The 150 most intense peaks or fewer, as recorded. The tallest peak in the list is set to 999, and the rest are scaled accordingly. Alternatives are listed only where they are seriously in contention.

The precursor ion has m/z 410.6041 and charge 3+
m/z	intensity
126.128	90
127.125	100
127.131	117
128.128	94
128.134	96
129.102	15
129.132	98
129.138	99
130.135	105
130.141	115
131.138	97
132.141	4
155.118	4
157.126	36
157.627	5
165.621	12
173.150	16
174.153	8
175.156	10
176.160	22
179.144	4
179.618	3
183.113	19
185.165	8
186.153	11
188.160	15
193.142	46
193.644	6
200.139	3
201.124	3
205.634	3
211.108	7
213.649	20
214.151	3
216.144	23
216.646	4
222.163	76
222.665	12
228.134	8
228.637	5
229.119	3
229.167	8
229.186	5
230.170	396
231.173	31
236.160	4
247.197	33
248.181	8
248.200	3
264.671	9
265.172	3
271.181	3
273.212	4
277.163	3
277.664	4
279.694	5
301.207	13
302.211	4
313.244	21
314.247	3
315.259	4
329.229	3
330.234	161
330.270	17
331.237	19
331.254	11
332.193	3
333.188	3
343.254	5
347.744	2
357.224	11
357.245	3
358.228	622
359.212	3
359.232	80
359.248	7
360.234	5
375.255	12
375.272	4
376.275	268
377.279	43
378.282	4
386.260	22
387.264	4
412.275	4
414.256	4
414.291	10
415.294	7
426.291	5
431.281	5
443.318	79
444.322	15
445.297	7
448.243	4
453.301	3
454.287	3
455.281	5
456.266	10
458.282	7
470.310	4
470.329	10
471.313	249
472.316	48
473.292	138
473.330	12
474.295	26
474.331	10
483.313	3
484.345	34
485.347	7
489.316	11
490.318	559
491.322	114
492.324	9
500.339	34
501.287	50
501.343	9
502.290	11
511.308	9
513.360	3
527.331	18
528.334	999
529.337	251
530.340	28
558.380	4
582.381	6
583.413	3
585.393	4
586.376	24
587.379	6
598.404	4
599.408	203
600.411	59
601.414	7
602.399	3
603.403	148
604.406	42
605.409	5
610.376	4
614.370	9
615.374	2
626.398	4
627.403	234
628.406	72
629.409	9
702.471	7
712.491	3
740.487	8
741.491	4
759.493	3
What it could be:
* [+229.1629]-QIGVLNK[+229.1629]: 0.99
PTMs: a TMT 6/10/11-plex tag on the N-terminus and a TMT 6/10/11-plex tag on K7; Intensity explained: 87%; Cleavages seen: 6 of 6; Protein: Trans-1,2-dihydrobenzene-1,2-diol dehydrogenase (Dmel\CG3609, Q9VQB4); Protein positions: 325-331; Protein's organism: Drosophila melanogaster; Precursor neutral mass: 1228.790 Da; Residues the ladder does not order: none
Ions assigned: 126.128 tag reporter; 127.125 tag reporter; 127.131 tag reporter; 128.128 tag reporter; 128.134 tag reporter; 129.132 tag reporter; 129.138 tag reporter; 130.135 tag reporter; 130.141 tag reporter; 131.138 tag reporter; 132.141 tag reporter M+1; 200.139 internal LN-CO; 228.134 internal LN; 230.170 whole tag; 231.173 whole tag M+1; 330.234 a(1)+; 331.237 a(1)+ M+1; 358.228 b(1)+; 359.232 b(1)+ M+1; 359.248 y(1)-NH3+; 360.234 b(1)+ M+2; 376.275 y(1)+; 377.279 y(1)+ M+1; 378.282 y(1)+ M+2; 443.318 a(2)+; 444.322 a(2)+ M+1; 453.301 b(2)-H2O+; 454.287 b(2)-NH3+; 471.313 b(2)+; 472.316 b(2)+ M+1; 473.292 y(2)-NH3+; 474.295 y(2)-NH3+ M+1; 490.318 y(2)+; 491.322 y(2)+ M+1; 492.324 y(2)+ M+2; 500.339 a(3)+; 501.343 a(3)+ M+1; 511.308 b(3)-NH3+; 528.334 b(3)+; 529.337 b(3)+ M+1; 530.340 b(3)+ M+2; 585.393 y(3)-H2O+; 586.376 y(3)-NH3+; 587.379 y(3)-NH3+ M+1; 599.408 a(4)+; 600.411 a(4)+ M+1; 601.414 a(4)+ M+2; 603.403 y(3)+; 604.406 y(3)+ M+1; 605.409 y(3)+ M+2; 610.376 b(4)-NH3+; 627.403 b(4)+; 628.406 b(4)+ M+1; 629.409 b(4)+ M+2; 702.471 y(4)+; 712.491 a(5)+; 740.487 b(5)+; 741.491 b(5)+ M+1; 759.493 y(5)+

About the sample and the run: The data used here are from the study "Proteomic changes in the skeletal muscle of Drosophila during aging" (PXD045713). The origin of the sample is Drosophila melanogaster. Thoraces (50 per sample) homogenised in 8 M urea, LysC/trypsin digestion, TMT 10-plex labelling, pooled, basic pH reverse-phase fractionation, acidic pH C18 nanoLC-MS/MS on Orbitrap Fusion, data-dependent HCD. Conditions of this sample: run type: fraction series; strain: w1118; material: thorax (skeletal muscle), male; mixed conditions: age 1 week and 8 weeks; fraction: 6. The digestion used trypsin. Instrument: Orbitrap Fusion, HCD.